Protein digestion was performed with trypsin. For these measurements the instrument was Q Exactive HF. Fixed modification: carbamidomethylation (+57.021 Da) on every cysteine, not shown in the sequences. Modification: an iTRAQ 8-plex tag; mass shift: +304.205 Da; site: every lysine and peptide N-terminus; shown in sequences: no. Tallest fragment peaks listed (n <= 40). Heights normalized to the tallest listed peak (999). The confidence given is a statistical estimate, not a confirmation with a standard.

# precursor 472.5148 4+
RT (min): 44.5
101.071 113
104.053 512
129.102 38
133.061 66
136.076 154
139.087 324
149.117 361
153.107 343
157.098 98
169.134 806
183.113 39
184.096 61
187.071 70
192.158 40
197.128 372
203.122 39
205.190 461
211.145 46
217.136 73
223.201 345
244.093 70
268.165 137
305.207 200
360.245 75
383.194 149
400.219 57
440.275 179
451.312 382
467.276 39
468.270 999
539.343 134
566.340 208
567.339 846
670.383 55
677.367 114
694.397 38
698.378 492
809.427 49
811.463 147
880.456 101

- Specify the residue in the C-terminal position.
  It is lysine (K).

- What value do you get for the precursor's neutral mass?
  From (m/z − 1.00728) × 4 we get 1886.030 Da.

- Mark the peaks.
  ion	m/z
y1	451.312
y2	566.340
y3	694.397
y4	809.427
y5	880.456
b1	468.270
b2	567.339
b3	698.378
b4	811.463
y3-NH3	677.367
a1	440.275
a2	539.343
a3	670.383
int(PV-CO)	169.134
int(AD)	187.071
int(PV)	197.128
int(DQ)	244.093
int(PVA)	268.165
imm Q	101.071
imm M	104.053
imm Y	136.076
cleaved tag	305.207

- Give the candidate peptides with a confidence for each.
  YVMLPVADQDK
Conf.: 99%

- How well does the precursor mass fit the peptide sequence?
  Expected m/z 472.5181; deviation -7.0 ppm.

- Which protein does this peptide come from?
  Haptoglobin (A0A8C2PHJ0), residues 427 to 437 (other genes whose proteins hold it: 7).

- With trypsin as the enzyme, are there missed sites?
  The peptide contains none.